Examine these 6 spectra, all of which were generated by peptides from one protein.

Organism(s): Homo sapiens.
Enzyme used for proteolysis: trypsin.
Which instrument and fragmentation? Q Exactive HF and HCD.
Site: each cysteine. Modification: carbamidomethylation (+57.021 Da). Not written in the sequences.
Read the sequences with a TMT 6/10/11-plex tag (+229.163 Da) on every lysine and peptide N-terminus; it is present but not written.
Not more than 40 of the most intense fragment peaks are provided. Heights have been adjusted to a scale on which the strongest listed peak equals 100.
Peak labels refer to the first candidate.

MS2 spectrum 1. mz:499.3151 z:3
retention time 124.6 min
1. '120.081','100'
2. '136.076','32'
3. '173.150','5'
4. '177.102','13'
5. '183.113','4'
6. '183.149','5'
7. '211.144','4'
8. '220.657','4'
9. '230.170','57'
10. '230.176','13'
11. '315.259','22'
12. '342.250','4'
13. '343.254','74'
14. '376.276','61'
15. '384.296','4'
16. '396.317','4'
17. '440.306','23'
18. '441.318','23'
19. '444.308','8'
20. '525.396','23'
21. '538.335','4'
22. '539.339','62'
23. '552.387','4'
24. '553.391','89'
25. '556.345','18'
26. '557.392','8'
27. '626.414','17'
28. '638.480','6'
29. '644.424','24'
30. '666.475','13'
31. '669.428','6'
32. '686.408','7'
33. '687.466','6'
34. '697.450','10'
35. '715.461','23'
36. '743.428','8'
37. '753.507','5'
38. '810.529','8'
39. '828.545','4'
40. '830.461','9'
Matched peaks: y1 at 376.276 | y2 at 539.339 | y3 at 686.408 | y4 at 743.428 | y5 at 830.461 | b1 at 343.254 | b2 at 440.306 | b3 at 553.391 | b4 at 666.475 | b5 at 753.507 | b6 at 810.529 | a1 at 315.259 | a3 at 525.396 | a4 at 638.480 | int(PL-CO) at 183.149 | int(PL) at 211.144 | immonium F at 120.081 | immonium Y at 136.076 | cleaved tag at 230.170
Putative IDs:
  LPLISGFYK [almost certain, 99%]

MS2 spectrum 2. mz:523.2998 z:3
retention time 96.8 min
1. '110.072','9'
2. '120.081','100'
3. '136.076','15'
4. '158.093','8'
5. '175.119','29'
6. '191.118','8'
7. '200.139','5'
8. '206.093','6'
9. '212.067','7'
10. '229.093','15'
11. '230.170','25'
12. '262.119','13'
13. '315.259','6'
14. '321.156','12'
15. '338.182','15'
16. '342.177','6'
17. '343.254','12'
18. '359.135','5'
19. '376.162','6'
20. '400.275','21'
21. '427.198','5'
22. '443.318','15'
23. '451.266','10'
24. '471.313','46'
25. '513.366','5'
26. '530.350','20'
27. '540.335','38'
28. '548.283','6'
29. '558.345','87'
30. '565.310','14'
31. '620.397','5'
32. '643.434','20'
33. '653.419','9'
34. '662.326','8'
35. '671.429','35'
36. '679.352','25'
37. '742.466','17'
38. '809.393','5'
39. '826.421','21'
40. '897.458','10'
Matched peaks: y1 at 175.119 | y2 at 338.182 | y3 at 451.266 | y4 at 565.310 | y5 at 679.352 | y6 at 826.421 | y7 at 897.458 | b1 at 343.254 | b2 at 400.275 | b3 at 471.313 | b4 at 558.345 | b5 at 671.429 | b6 at 742.466 | y1-NH3 at 158.093 | y2-NH3 at 321.156 | y4-NH3 at 548.283 | y5-NH3 at 662.326 | y6-NH3 at 809.393 | b4-H2O at 540.335 | b5-H2O at 653.419 | a1 at 315.259 | a3 at 443.318 | a4 at 530.350 | a5 at 643.434 | int(NN) at 229.093 | int(FN) at 262.119 | int(NNI) at 342.177 | int(FNN) at 376.162 | immonium F at 120.081 | immonium Y at 136.076 | cleaved tag at 230.170
Putative IDs:
  LGASLAFNNIYR [almost certain, 99%]

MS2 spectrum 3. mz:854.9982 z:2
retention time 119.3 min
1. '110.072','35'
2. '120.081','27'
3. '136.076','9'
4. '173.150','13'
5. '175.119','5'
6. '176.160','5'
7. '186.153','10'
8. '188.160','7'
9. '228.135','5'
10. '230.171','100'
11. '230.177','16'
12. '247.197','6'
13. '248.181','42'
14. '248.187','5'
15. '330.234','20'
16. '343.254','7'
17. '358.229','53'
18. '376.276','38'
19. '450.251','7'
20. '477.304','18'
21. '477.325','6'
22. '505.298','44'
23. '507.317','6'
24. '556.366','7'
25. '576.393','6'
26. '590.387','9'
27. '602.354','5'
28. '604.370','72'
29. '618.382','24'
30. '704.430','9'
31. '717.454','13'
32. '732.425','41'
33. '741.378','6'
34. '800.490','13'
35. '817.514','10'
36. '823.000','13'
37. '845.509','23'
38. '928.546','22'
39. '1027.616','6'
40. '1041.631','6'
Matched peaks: y1 at 376.276 | y2 at 507.317 | y3 at 604.370 | y4 at 717.454 | b1 at 358.229 | b2 at 505.298 | b3 at 618.382 | b4 at 732.425 | b5 at 845.509 | y5-CH4SO at 800.490 | y7-CH4SO at 1027.616 | b6-CH4SO at 928.546 | b7-CH4SO at 1041.631 | a1 at 330.234 | a2 at 477.304 | a3 at 590.387 | a4 at 704.430 | a5 at 817.514 | p-CH4SO++ at 823.000 | int(IN) at 228.135 | immonium F at 120.081 | cleaved tag at 230.171
Putative IDs:
  QFINLM(+15.99)LPMK [almost certain, 99%]

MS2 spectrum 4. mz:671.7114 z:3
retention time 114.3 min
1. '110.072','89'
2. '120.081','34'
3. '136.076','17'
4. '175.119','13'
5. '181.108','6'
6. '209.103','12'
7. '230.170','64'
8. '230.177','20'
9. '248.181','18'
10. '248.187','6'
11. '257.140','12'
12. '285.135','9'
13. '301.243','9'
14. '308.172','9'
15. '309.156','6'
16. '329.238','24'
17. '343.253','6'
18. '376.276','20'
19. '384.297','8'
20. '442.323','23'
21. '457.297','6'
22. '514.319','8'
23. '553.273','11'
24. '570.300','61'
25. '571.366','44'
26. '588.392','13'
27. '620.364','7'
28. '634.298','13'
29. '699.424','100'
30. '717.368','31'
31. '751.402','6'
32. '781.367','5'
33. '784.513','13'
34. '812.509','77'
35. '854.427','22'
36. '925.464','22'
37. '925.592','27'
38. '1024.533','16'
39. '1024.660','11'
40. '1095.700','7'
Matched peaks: y1 at 175.119 | y5 at 634.298 | y6 at 781.367 | b1 at 329.238 | b2 at 442.323 | b3 at 571.366 | b4 at 699.424 | b5 at 812.509 | b6 at 925.592 | b7 at 1024.660 | b8 at 1095.700 | y5-CH4SO at 570.300 | y6-CH4SO at 717.368 | y7-CH4SO at 854.427 | y8-CH4SO at 925.464 | y9-CH4SO at 1024.533 | a1 at 301.243 | a5 at 784.513 | int(AH-CO) at 181.108 | int(AH) at 209.103 | int(HF-CO) at 257.140 | int(HF) at 285.135 | int(VAH) at 308.172 | immonium H at 110.072 | immonium F at 120.081 | cleaved tag at 230.170
Putative IDs:
  VLEQLIVAHFPM(+15.99)QSR [almost certain, 99%]

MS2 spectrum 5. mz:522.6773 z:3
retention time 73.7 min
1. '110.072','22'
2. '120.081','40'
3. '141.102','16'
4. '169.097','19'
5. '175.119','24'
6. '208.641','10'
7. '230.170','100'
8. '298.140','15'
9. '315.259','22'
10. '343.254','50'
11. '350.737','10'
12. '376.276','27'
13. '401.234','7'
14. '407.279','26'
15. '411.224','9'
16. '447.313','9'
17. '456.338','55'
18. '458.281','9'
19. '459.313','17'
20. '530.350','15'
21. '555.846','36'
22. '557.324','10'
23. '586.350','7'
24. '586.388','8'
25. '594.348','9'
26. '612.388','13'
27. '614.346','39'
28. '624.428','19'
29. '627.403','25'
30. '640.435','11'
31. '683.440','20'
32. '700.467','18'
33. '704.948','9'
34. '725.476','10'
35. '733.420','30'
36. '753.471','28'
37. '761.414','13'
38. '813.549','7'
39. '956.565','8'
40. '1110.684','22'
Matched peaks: y1 at 175.119 | y4 at 700.467 | y4++ at 350.737 | y5 at 813.549 | y5++ at 407.279 | y8 at 1110.684 | y8++ at 555.846 | y9++ at 612.388 | b1 at 343.254 | b2 at 456.338 | b4 at 624.428 | b5 at 753.471 | y3-NH3 at 586.388 | y4-NH3 at 683.440 | a1 at 315.259 | a5 at 725.476 | int(PA-CO) at 141.102 | int(PA) at 169.097 | int(PAE) at 298.140 | int(LPAE) at 411.224 | cleaved tag at 230.170
Putative IDs:
  LLPAELPAKR [almost certain, 99%]

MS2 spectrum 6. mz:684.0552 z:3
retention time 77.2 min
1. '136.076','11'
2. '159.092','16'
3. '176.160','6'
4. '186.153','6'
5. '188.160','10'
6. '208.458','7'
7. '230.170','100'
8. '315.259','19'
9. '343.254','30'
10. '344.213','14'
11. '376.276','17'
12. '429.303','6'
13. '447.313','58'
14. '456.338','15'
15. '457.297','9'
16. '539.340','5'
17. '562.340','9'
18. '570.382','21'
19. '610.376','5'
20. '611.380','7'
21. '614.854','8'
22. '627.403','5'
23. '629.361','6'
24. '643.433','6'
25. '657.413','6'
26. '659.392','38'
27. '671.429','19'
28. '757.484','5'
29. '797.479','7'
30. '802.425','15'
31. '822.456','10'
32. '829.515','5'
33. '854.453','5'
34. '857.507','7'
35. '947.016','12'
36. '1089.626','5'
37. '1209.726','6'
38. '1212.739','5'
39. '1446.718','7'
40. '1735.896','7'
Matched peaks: y1 at 376.276 | y2 at 447.313 | y3 at 562.340 | y4 at 659.392 | y5 at 822.456 | y12++ at 854.453 | b1 at 343.254 | b2 at 456.338 | b3 at 570.382 | b4 at 671.429 | b5 at 857.507 | b8++ at 614.854 | b11++ at 802.425 | y2-H2O at 429.303 | a1 at 315.259 | a4 at 643.433 | a5 at 829.515 | immonium Y at 136.076 | immonium W at 159.092 | cleaved tag at 230.170
Putative IDs:
  LLNTWTNRYPDAK [almost certain, 99%]

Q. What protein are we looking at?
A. DNA-dependent protein kinase catalytic subunit (PRKDC, P78527).